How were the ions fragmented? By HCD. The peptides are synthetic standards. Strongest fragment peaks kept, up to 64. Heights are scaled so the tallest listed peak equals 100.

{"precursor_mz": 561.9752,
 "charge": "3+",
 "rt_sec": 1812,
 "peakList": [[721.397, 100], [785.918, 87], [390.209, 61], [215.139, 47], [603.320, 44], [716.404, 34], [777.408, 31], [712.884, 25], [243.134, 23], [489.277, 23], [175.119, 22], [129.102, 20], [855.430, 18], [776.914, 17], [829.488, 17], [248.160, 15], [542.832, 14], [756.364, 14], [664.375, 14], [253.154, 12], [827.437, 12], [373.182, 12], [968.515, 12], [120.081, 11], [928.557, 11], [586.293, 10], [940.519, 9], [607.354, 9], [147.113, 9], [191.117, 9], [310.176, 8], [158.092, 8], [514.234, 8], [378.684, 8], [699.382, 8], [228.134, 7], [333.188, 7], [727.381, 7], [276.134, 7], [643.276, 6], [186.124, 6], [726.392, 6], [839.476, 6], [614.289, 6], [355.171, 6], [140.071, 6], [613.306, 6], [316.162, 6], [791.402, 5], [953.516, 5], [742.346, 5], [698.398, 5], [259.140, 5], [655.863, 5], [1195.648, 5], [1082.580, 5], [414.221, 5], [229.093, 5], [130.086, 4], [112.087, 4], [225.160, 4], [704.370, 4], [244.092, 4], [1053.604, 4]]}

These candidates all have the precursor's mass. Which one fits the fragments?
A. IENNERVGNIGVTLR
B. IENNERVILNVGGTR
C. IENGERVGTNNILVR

B - IENNERVILNVGGTR.

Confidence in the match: near certain
Peaks accounted for:
ion	m/z
y1 +R	175.119
y3 +GT	333.188
y4 +G	390.209
y5 +V	489.277
y6 +N	603.320
y7 +L	716.404
y8 +I	829.488
y9 +V	928.557
y10++ +R	542.832
y11++ +E	607.354
y12++ +N	664.375
y13++ +N	721.397
y14++ +E	785.918
b2 +IE	243.134
b6	756.364
b6++	378.684
b7 +V	855.430
b8 +I	968.515
b10 +LN	1195.648
y1-NH3	158.092
y2-NH3	259.140
y3-NH3	316.162
y4-NH3	373.182
y6-NH3	586.293
y7-H2O	698.398
y7-NH3	699.382
y12-NH3++	655.863
y13-NH3++	712.884
y14-H2O++	776.914
y14-NH3++	777.408
a2	215.139
a7	827.437
a8	940.519
internal LN	228.134
internal NN	229.093
internal EN	244.092
internal NNER	514.234
R-NH3 immonium	112.087